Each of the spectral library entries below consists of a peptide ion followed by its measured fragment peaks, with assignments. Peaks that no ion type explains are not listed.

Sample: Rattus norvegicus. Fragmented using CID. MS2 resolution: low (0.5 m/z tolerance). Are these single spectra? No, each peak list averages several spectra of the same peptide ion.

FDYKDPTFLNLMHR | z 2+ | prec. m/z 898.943
136.10  21 Y immonium, 175.13  23 y(1)
263.13  43 b(2), 312.20  18 y(2)
443.23  37 y(3), 536.30  12 b(4)-H2O
554.30  40 b(4), 556.33  29 y(4)
622.33  29 y(10)++, 651.33  72 b(5)-H2O
669.33  289 b(5), 670.40  43 y(5)
686.40  83 y(11)++, 767.93  191 y(12)++
783.50  79 y(6), 890.00  53 parent-H2O++
930.57  60 y(7), 1031.60  46 y(8)
1111.63  67 y(9)-NH3, 1128.67  1000 y(9)
1225.73  37 y(10)-H2O, 1243.70  341 y(10)
1371.80  33 y(11)
Confidence in the match: 99%

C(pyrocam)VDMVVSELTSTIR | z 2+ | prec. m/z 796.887
175.13  146 y(1), 215.10  132 a(2)
243.07  138 b(2), 288.20  129 y(2)
358.10  444 b(3), 389.27  220 y(3)
476.30  481 y(4), 489.13  631 b(4)
560.23  149 a(5), 577.33  406 y(5)
588.20  653 b(5), 687.30  455 b(6)
690.40  379 y(6), 787.87  192 parent-H2O++
819.47  279 y(7), 885.33  197 b(8)-H2O
906.50  948 y(8), 987.53  157 y(9)-H2O
1005.57  1000 y(9), 1016.47  222 b(9)
1104.63  281 y(10), 1117.47  295 b(10)
1186.53  138 b(11)-H2O, 1400.63  104 b(13)-H2O
Confidence in the match: 99%

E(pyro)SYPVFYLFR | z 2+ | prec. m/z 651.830
136.10  44 Y immonium, 175.17  41 y(1)
305.23  16 y(2)-NH3, 322.23  118 y(2)
344.23  80 b(3)-H2O, 362.17  34 b(3)
418.30  38 y(3)-NH3, 423.07  23 y(6)++
431.23  48 a(4), 435.33  254 y(3)
459.23  275 b(4), 471.30  464 y(7)++
530.33  247 a(5), 540.27  47 b(5)-H2O
558.33  478 b(5), 581.40  40 y(4)-NH3
598.40  812 y(4), 705.40  142 b(6)
728.47  48 y(5)-NH3, 745.47  1000 y(5)
844.57  284 y(6), 868.50  36 b(7)
941.63  473 y(7)
Confidence in the match: 99%

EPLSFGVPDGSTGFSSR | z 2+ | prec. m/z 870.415
209.07  10 b(2)-H2O, 227.10  12 b(2)
322.17  22 b(3)-H2O, 349.17  10 y(3)
391.17  95 y(8)-H2O++ or y(8)-NH3++, 409.20  61 b(4)-H2O
427.20  27 b(4), 505.77  21 y(10)++
553.23  27 y(5), 556.27  64 b(5)-H2O
574.27  11 b(5), 613.27  192 b(6)-H2O
631.27  46 b(6), 654.30  27 y(6)
702.33  37 a(7), 712.30  62 b(7)-H2O
730.37  113 b(7), 741.33  14 y(7)
798.33  150 y(8), 913.40  21 y(9)
992.40  47 y(10)-H2O, 1010.40  1000 y(10)
1109.43  99 y(11), 1166.50  258 y(12)
1313.57  157 y(13), 1400.57  97 y(14)
Confidence in the match: 99%

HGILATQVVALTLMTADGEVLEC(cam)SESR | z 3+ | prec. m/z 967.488
155.07  39 b(3)++, 167.13  32 a(2)
175.13  100 y(1), 195.13  83 b(2)
262.20  282 y(2), 290.20  91 b(3)-H2O
308.23  127 b(3), 410.83  333 b(8)++
460.37  447 b(9)++ or y(4)-H2O, 478.33  162 y(4)
638.40  337 y(5), 721.57  841 b(7)
767.47  156 y(6), 820.67  1000 b(8)
880.60  403 y(7), 919.77  420 b(9)
990.80  443 b(10), 1165.77  489 y(10)
Confidence in the match: 99%